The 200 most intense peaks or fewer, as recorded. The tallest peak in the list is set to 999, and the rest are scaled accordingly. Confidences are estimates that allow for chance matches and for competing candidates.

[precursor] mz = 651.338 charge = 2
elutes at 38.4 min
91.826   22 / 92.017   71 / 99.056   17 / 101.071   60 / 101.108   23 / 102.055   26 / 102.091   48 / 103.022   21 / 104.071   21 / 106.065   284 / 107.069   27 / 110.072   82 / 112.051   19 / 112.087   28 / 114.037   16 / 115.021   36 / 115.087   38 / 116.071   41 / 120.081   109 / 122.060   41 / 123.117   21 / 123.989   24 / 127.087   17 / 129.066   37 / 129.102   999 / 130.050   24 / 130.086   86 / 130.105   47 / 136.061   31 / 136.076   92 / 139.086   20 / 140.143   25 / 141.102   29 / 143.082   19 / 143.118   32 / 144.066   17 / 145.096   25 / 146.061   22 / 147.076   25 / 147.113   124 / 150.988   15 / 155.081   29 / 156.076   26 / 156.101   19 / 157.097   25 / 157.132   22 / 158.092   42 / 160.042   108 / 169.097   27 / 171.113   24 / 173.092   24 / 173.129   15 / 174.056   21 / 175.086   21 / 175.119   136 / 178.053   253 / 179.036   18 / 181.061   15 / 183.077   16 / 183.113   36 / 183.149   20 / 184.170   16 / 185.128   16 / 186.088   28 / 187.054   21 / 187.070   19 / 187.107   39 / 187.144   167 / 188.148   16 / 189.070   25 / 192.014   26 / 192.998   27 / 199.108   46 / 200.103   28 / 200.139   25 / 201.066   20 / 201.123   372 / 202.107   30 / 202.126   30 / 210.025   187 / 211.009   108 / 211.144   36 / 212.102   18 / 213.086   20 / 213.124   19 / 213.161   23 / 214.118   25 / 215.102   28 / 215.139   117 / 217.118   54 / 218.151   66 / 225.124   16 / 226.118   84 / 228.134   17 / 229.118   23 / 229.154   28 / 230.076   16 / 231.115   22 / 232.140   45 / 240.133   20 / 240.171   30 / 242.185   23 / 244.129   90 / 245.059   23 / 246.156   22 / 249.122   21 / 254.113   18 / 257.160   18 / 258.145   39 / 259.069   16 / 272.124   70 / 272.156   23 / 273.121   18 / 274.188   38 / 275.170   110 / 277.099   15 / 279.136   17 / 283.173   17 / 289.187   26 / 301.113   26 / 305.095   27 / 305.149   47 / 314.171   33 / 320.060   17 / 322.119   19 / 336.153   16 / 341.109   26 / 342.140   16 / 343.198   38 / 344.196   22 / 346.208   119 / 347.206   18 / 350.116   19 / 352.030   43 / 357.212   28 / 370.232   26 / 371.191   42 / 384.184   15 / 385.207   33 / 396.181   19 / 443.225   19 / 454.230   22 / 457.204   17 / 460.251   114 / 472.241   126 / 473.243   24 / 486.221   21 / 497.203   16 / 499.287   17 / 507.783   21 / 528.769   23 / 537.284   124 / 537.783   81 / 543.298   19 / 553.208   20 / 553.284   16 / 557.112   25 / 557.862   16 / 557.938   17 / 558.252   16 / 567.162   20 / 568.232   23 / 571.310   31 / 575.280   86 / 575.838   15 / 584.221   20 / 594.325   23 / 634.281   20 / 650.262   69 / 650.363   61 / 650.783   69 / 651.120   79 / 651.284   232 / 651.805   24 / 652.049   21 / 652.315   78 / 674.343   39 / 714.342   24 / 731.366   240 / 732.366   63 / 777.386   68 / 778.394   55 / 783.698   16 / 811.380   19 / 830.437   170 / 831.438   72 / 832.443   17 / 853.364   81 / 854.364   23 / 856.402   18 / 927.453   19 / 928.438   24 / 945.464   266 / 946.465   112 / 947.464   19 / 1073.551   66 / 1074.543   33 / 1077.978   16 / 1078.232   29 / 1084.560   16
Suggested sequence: DIKDVGVDNAGAK
Probability correct: 99%
Modified residues: none | Chemical formula: C54H92N16O21 | Theoretical neutral mass: 1300.6623 Da | Protein: Maltose/maltodextrin-binding periplasmic protein (malE, P0AEX9) | Organism: Escherichia coli | Residues the ladder does not order: D1-I2
Interpreted peaks: {"129.102": "y1-H2O", "201.123": "a2", "945.464": "y10", "731.366": "y8", "830.437": "y9", "472.241": "b4", "147.113": "y1", "537.284": "y11 2+", "346.208": "y4", "460.251": "y5", "946.465": "y10 isotope", "275.170": "y3", "575.280": "y6", "130.086": "y1-NH3", "537.783": "y11 2+ isotope", "831.438": "y9 isotope", "272.124": "internal DVG", "1073.551": "y11", "218.151": "y2", "732.366": "y8 isotope", "130.105": "y1-H2O isotope", "371.191": "internal DVGV", "258.145": "y3-NH3", "674.343": "y7", "343.198": "internal KDV", "571.310": "b5", "202.126": "a2 isotope", "200.103": "internal AGA", "357.212": "b3", "301.113": "internal DNA", "200.139": "y2-H2O", "928.438": "y10-NH3", "473.243": "b4 isotope", "714.342": "y8-NH3", "101.108": "immonium K", "528.769": "y11-NH3 2+", "229.118": "b2", "454.230": "b4-H2O", "927.453": "y10-H2O", "443.225": "y5-NH3", "947.464": "y10 2nd isotope", "257.160": "y3-H2O", "832.443": "y9 2nd isotope", "279.136": "y6-H2O 2+", "558.252": "y6-NH3"}

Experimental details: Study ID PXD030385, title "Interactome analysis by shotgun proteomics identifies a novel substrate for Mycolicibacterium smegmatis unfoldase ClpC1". The material is from Mycolicibacterium smegmatis MC2 155. Interactome of the ClpC1 unfoldase in Mycolicibacterium smegmatis was profiled by co-immunoprecipitation of FLAG-tagged ClpC1 constructs and LC-MS/MS. Constructs were wild type, a Walker B trap mutant, the N-terminal domain only and the core without the N-terminal domain, with an empty-vector control, in biological triplicates. Conditions of this sample: strain: MC2155; treatment: anti-FLAG co-immunoprecipitation. The protein sample was treated with trypsin for digestion. Measurements were performed with Q Exactive as the instrument.